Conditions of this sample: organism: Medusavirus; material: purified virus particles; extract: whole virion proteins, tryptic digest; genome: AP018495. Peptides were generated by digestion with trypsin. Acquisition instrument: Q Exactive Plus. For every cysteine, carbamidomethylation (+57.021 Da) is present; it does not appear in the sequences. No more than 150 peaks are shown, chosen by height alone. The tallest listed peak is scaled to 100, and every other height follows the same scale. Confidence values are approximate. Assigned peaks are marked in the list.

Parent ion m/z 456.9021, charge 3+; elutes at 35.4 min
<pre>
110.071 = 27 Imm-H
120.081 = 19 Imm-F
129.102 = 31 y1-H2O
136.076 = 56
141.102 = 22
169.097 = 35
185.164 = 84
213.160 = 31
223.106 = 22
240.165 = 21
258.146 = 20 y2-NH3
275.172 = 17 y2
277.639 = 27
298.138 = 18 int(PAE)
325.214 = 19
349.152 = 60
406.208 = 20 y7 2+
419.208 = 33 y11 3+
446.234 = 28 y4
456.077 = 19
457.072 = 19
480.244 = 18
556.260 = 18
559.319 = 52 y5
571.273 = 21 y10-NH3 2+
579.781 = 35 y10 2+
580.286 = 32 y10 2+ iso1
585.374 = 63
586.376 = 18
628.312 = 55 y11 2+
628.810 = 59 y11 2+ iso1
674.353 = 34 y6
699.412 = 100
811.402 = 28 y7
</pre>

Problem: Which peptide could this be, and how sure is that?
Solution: IPAEFHDLGNQK (near certain, 99%)